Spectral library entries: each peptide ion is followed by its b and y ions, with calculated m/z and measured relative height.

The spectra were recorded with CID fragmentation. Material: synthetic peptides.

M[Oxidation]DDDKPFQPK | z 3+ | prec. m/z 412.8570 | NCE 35
```
147.113;3 <y1>,
244.166;27 <y2>,
260.150;2 <y4 2+>,
263.070;21 <b2>,
308.676;85 <y5 2+>,
311.113;5 <b5 2+>,
359.639;3 <b6 2+>,
372.724;27 <y6 2+>,
378.097;39 <b3>,
430.237;83 <y7 2+>,
487.751;100 <y8 2+>,
493.124;13 <b4>,
497.203;5 <b8 2+>,
519.293;34 <y4>,
545.264;62 <y9 2+>,
545.729;40 <b9 2+>,
616.345;43 <y5>,
621.218;7 <b5>,
744.440;1 <y6>,
859.467;1 <y7>,
865.340;1 <b7>,
993.398;1 <b8>
```

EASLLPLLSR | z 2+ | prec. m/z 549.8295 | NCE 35
```
175.119;1 <y1>,
201.087;1 <b2>,
262.151;5 <y2>,
288.119;1 <b3>,
293.190;1 <y5 2+>,
349.732;1 <y6 2+>,
375.235;2 <y3>,
401.203;3 <b4>,
406.274;1 <y7 2+>,
449.790;2 <y8 2+>,
488.319;1 <y4>,
514.287;20 <b5>,
585.372;100 <y5>,
611.340;1 <b6>,
698.456;15 <y6>,
724.424;1 <b7>,
811.540;3 <y7>,
837.508;1 <b8>,
898.572;5 <y8>,
924.540;1 <b9>,
969.609;1 <y9>
```

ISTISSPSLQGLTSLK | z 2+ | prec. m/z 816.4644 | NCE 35
```
260.197;1 <y2>,
302.171;2 <b3>,
347.229;4 <y3>,
415.255;3 <b4>,
430.266;1 <y8 2+>,
448.277;9 <y4>,
502.287;2 <b5>,
522.308;3 <y10 2+>,
561.361;2 <y5>,
565.824;1 <y11 2+>,
589.319;4 <b6>,
609.340;2 <y12 2+>,
618.382;14 <y6>,
665.882;4 <y13 2+>,
686.372;1 <b7>,
716.406;10 <y14 2+>,
746.441;9 <y7>,
759.922;2 <y15 2+>,
773.404;1 <b8>,
859.525;3 <y8>,
886.488;1 <b9>,
946.557;4 <y9>,
1014.547;3 <b10>,
1043.609;100 <y10>,
1071.568;1 <b11>,
1130.642;40 <y11>,
1184.652;3 <b12>,
1217.674;54 <y12>,
1285.700;2 <b13>,
1330.758;4 <y13>,
1372.732;1 <b14>,
1431.805;1 <y14>,
1485.816;1 <b15>,
1518.837;1 <y15>
```

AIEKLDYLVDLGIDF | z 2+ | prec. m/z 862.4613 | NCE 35
```
281.113;10 <y2>,
314.171;1 <b3>,
394.197;2 <y3>,
417.224;1 <b7 2+>,
442.266;8 <b4>,
451.219;12 <y4>,
473.766;1 <b8 2+>,
523.300;8 <b9 2+>,
555.350;5 <b5>,
564.303;7 <y5>,
637.356;3 <b11 2+>,
665.866;10 <b12 2+>,
670.377;14 <b6>,
679.330;100 <y6>,
705.879;1 <y12 2+>,
722.408;21 <b13 2+>,
770.401;8 <y13 2+>,
778.398;45 <y7>,
779.922;46 <b14 2+>,
833.440;30 <b7>,
891.482;23 <y8>,
946.524;40 <b8>,
1045.593;100 <b9>,
1054.546;12 <y9>,
1160.620;11 <b10>,
1169.573;5 <y10>,
1273.704;41 <b11>,
1282.656;11 <y11>,
1330.725;7 <b12>,
1410.751;3 <y12>,
1443.809;10 <b13>,
1539.794;1 <y13>
```

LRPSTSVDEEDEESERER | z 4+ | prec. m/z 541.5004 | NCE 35
```
175.119;1 <y1>,
184.126;1 <b3 2+>,
197.107;1 <y4 3+>,
226.117;1 <y5 3+>,
227.642;1 <b4 2+>,
230.635;1 <y3 2+>,
269.131;1 <y6 3+>,
270.192;3 <b2>,
278.166;1 <b5 2+>,
295.156;1 <y4 2+>,
304.162;1 <y2>,
321.682;4 <b6 2+>,
350.488;1 <y8 3+>,
367.245;1 <b3>,
371.216;13 <b7 2+>,
403.194;1 <y6 2+>,
428.730;8 <b8 2+>,
436.516;2 <y10 3+>,
454.277;1 <b4>,
467.715;2 <y7 2+>,
474.859;19 <y11 3+>,
493.251;12 <b9 2+>,
507.882;12 <y12 3+>,
525.228;7 <y8 2+>,
555.325;4 <b5>,
557.772;2 <b10 2+>,
570.575;1 <y14 3+>,
589.305;1 <y4>,
589.750;18 <y9 2+>,
599.585;1 <y15 3+>,
615.286;1 <b11 2+>,
620.613;1 <b16 3+>,
631.936;2 <y16 3+>,
642.357;13 <b6>,
654.271;20 <y10 2+>,
676.337;1 <y5>,
679.807;1 <b12 2+>,
711.784;100 <y11 2+>,
741.425;7 <b7>,
744.328;1 <b13 2+>,
761.319;11 <y12 2+>,
787.844;1 <b14 2+>,
804.835;4 <y13 2+>,
805.380;4 <y6>,
855.358;1 <y14 2+>,
856.452;2 <b8>,
898.874;1 <y15 2+>,
930.416;1 <b16 2+>,
934.422;1 <y7>,
947.401;1 <y16 2+>,
985.495;1 <b9>,
1114.537;1 <b10>
```

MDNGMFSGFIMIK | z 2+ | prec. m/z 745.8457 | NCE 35
```
247.075;2 <b2>,
260.197;5 <y2>,
361.118;3 <b3>,
391.237;20 <y3>,
418.139;5 <b4>,
504.321;16 <y4>,
537.280;1 <y9 2+>,
549.180;15 <b5>,
622.812;8 <y11 2+>,
651.390;6 <y5>,
680.325;5 <y12 2+>,
696.248;9 <b6>,
708.411;32 <y6>,
783.280;6 <b7>,
795.443;58 <y7>,
840.302;2 <b8>,
942.512;100 <y8>,
987.370;7 <b9>,
1073.552;14 <y9>,
1100.454;12 <b10>,
1130.574;16 <y10>,
1231.495;8 <b11>,
1244.617;9 <y11>,
1344.578;18 <b12>,
1359.644;3 <y12>
```

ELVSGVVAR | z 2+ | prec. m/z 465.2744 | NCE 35
```
175.119;6 <y1>,
243.134;15 <b2>,
246.156;35 <y2>,
294.677;1 <y6 2+>,
342.202;10 <b3>,
344.211;20 <y7 2+>,
345.224;100 <y3>,
400.753;1 <y8 2+>,
429.234;4 <b4>,
444.293;10 <y4>,
486.256;1 <b5>,
501.314;33 <y5>,
585.324;3 <b6>,
588.346;73 <y6>,
684.393;2 <b7>,
687.415;24 <y7>,
755.430;1 <b8>,
800.499;1 <y8>
```

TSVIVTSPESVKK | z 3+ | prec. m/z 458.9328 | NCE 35
```
138.108;1 <y2 2+>,
147.113;1 <y1>,
189.087;9 <b2>,
231.158;1 <y4 2+>,
275.208;1 <y2>,
288.155;3 <b3>,
295.679;1 <y5 2+>,
344.205;2 <y6 2+>,
374.276;2 <y3>,
387.721;3 <y7 2+>,
401.239;4 <b4>,
438.245;77 <y8 2+>,
461.308;1 <y4>,
487.779;24 <y9 2+>,
500.308;1 <b5>,
544.322;61 <y10 2+>,
590.351;1 <y5>,
593.856;100 <y11 2+>,
601.356;1 <b6>,
637.372;6 <y12 2+>,
687.404;2 <y6>,
688.388;3 <b7>,
774.436;1 <y7>,
785.440;1 <b8>,
875.483;1 <y8>,
914.483;1 <b9>,
974.552;1 <y9>,
1087.636;1 <y10>,
1100.583;1 <b11>
```

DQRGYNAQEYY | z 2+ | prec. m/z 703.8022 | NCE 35
```
244.093;2 <b2>,
345.145;34 <y2>,
400.194;5 <b3>,
403.183;1 <b7 2+>,
457.215;3 <b4>,
467.212;3 <b8 2+>,
474.187;9 <y3>,
531.734;22 <b9 2+>,
582.259;4 <y9 2+>,
602.246;13 <y4>,
613.265;100 <b10 2+>,
620.279;18 <b5>,
646.289;5 <y10 2+>,
673.283;12 <y5>,
734.322;20 <b6>,
787.326;9 <y6>,
805.359;27 <b7>,
933.417;43 <b8>,
950.389;4 <y7>,
1007.411;5 <y8>,
1062.460;75 <b9>,
1163.512;4 <y9>,
1225.523;8 <b10>,
1291.570;1 <y10>
```

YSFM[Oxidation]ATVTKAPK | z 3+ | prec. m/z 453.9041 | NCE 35
```
147.113;1 <y1>,
158.105;1 <y3 2+>,
244.166;3 <y2>,
251.103;18 <b2>,
272.676;2 <y5 2+>,
315.203;4 <y3>,
322.211;4 <y6 2+>,
372.734;5 <y7 2+>,
398.171;3 <b3>,
408.253;7 <y8 2+>,
443.298;4 <y4>,
481.771;14 <y9 2+>,
523.255;11 <b9 2+>,
544.345;8 <y5>,
545.206;4 <b4>,
555.305;100 <y10 2+>,
558.773;3 <b10 2+>,
598.821;72 <y11 2+>,
607.300;2 <b11 2+>,
616.244;3 <b5>,
643.414;4 <y6>,
717.291;1 <b6>,
744.461;1 <y7>,
815.499;1 <y8>,
816.360;2 <b7>,
917.407;1 <b8>,
962.534;1 <y9>,
1045.502;1 <b9>,
1116.539;1 <b10>
```

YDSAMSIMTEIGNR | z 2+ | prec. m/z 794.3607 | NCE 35
```
279.098;4 <b2>,
289.162;6 <y2>,
346.183;34 <y3>,
366.130;5 <b3>,
437.167;4 <b4>,
459.267;37 <y4>,
467.245;1 <y8 2+>,
568.207;17 <b5>,
576.281;3 <y10 2+>,
588.310;28 <y5>,
655.239;17 <b6>,
655.316;17 <y12 2+>,
689.358;61 <y6>,
712.829;4 <y13 2+>,
768.323;30 <b7>,
820.398;100 <y7>,
899.364;11 <b8>,
933.482;36 <y8>,
1000.411;7 <b9>,
1020.514;71 <y9>,
1129.454;14 <b10>,
1151.555;29 <y10>,
1222.592;5 <y11>,
1242.538;17 <b11>,
1299.560;8 <b12>,
1309.624;6 <y12>,
1413.603;6 <b13>,
1424.651;1 <y13>
```

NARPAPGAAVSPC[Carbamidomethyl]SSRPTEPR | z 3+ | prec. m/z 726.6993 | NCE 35
```
272.172;100 <y2>,
342.188;5 <b3>,
368.198;2 <b8 2+>,
439.241;2 <b4>,
453.251;4 <b10 2+>,
465.244;4 <y8 2+>,
593.785;13 <y10 2+>,
599.315;17 <y5>,
625.309;2 <b13 2+>,
664.353;6 <b7>,
668.825;7 <b14 2+>,
712.341;15 <b15 2+>,
735.390;2 <b8>,
755.416;2 <y6>,
757.873;2 <y14 2+>,
806.427;10 <b9>,
905.495;10 <b10>,
918.955;90 <y18 2+>,
992.527;9 <b11>,
1002.489;11 <b20 2+>,
1089.511;2 <y9>,
1089.580;2 <b12>,
1186.563;2 <y10>,
1249.611;1 <b13>,
1336.643;3 <b14>
```

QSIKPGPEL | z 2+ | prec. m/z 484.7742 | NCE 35
```
216.098;3 <b2>,
229.142;1 <b4 2+>,
261.145;1 <y2>,
320.687;1 <y6 2+>,
329.182;3 <b3>,
358.197;2 <y3>,
377.229;2 <y7 2+>,
415.219;1 <y4>,
419.227;5 <b8 2+>,
457.277;2 <b4>,
512.271;100 <y5>,
554.330;1 <b5>,
611.351;1 <b6>,
640.366;28 <y6>,
708.404;1 <b7>,
753.451;8 <y7>,
837.446;1 <b8>,
840.483;2 <y8>
```

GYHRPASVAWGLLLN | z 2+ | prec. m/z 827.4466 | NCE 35
```
246.145;1 <y2>,
358.151;1 <b3>,
359.229;1 <y3>,
385.191;1 <b7 2+>,
470.243;2 <b9 2+>,
472.313;1 <y4>,
514.252;3 <b4>,
529.334;1 <y5>,
563.283;1 <b10 2+>,
591.794;5 <b11 2+>,
611.305;100 <b5>,
648.336;15 <b12 2+>,
682.342;1 <b6>,
704.878;29 <b13 2+>,
715.414;2 <y6>,
717.404;3 <y13 2+>,
761.420;36 <b14 2+>,
769.374;1 <b7>,
786.451;1 <y7>,
798.936;1 <y14 2+>,
868.442;4 <b8>,
885.519;1 <y8>,
939.480;4 <b9>,
972.551;1 <y9>,
1043.588;1 <y10>,
1125.559;5 <b10>,
1140.641;2 <y11>,
1182.580;1 <b11>,
1295.664;3 <b12>,
1296.742;1 <y12>,
1408.748;2 <b13>,
1433.801;1 <y13>
```